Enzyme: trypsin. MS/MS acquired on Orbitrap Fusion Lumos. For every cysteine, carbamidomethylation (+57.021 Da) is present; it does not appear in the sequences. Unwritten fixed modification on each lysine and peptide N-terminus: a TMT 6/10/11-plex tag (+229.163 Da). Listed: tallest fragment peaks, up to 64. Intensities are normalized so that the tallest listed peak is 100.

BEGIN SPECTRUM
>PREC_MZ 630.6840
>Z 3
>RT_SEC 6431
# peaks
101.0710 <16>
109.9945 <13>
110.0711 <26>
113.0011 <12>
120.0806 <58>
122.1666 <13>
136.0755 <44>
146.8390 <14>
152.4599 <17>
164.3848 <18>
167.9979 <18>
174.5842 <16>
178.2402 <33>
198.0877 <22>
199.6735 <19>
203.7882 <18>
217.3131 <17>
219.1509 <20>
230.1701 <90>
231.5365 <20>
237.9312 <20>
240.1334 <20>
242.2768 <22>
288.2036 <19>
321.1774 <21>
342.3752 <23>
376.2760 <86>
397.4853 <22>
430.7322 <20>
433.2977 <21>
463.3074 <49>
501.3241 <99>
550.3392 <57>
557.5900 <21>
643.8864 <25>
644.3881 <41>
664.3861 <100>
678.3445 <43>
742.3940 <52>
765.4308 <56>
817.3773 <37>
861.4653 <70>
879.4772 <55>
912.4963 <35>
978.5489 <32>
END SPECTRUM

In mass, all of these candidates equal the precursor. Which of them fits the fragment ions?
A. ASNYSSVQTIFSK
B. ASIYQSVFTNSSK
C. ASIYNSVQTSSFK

(B)
Tally of matched b and y ions: 2 for A, 9 for B and 3 for C.

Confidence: almost certain, 99%
Interpreted peaks: 101.0710 -> imm(Q), 120.0806 -> imm(F), 136.0755 -> imm(Y), 230.1701 -> cleaved tag, 376.2760 -> y1, 463.3074 -> y2, 501.3241 -> b3, 550.3392 -> y3, 664.3861 -> b4, 765.4308 -> y5, 861.4653 -> b6-H2O, 879.4772 -> b6, 912.4963 -> y6, 978.5489 -> b7